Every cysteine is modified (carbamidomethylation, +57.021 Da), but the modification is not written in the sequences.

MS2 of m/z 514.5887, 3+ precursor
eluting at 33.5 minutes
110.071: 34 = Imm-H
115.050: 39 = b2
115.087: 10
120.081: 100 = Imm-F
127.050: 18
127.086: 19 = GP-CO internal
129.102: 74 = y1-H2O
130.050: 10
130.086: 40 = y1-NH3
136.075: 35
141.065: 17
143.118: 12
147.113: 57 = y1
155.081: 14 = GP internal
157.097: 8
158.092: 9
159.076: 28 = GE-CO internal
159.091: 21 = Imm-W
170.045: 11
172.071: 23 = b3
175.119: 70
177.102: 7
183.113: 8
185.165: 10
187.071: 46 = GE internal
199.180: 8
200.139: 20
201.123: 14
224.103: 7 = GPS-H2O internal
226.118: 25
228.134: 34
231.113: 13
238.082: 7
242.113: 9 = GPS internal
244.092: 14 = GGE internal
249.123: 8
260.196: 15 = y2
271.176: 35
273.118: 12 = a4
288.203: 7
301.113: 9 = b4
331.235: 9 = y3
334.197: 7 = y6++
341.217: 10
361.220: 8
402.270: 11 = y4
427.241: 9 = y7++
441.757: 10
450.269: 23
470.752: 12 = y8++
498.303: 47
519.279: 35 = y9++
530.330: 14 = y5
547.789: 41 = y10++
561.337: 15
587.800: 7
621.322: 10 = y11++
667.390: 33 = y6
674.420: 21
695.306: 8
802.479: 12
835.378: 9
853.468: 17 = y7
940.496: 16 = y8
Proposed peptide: GGGEFGPSWHQAALK
Assignment confidence: very strong
Modifications: none | Molecular formula: C70H100N20O20 | Monoisotopic mass: 1540.7423 Da | Species: Phaeodactylum tricornutum | Observed mass: 1540.744 Da

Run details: Sample source (organism): Phaeodactylum tricornutum. Cells grown in Mf medium, then 3 days iron-deficient ± 1 µM Ga(III)-DFCH; sonication with digitonin, acetone precipitation, trypsin digestion, ZipTip desalting; nanoLC C18 50 cm, 2 h gradient, Q Exactive Plus, HCD Top20 DDA. Conditions of this sample: material: cells. Protease for the digest: trypsin. Measurements were performed with Q Exactive Plus as the instrument.